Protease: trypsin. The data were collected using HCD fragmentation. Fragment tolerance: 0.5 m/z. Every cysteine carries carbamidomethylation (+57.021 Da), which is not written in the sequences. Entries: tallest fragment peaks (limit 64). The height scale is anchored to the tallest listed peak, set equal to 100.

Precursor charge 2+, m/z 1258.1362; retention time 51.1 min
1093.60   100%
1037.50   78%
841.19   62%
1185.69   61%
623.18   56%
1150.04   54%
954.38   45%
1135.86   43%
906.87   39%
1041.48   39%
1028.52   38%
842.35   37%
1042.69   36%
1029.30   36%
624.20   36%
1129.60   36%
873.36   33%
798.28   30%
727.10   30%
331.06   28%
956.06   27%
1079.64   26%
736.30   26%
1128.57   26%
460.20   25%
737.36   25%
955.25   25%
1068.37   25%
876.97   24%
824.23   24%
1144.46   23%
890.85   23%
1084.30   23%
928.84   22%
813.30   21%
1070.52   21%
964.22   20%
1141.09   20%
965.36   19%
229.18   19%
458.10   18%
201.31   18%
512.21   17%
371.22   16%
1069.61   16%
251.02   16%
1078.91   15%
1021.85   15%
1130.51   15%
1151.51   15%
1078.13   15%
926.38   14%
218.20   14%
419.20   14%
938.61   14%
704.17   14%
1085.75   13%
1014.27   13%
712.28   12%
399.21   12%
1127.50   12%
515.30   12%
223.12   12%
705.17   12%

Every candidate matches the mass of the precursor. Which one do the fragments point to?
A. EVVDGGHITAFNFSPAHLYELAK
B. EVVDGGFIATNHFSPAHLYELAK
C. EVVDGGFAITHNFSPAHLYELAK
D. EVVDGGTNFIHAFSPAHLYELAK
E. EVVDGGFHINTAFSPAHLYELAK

Answer: E
The number of matched b and y ions is 15 for A, 17 for B, 17 for C, 15 for D and 20 for E.

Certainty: 99%
Ions assigned: 331.06: y3 | 460.20: y4 | 623.18: y5 | 704.17: b7 | 736.30: y6 | 813.30: a8 | 841.19: b8 | 842.35: b8 iso1 | 873.36: y7 | 906.87: y16^2+ | 926.38: a9 or y8-H2O | 954.38: b9 | 955.25: b9 iso1 | 1028.52: b19^2+ | 1037.50: y19^2+ | 1041.48: y9 | 1068.37: b10 | 1128.57: y10 | 1151.51: b11-H2O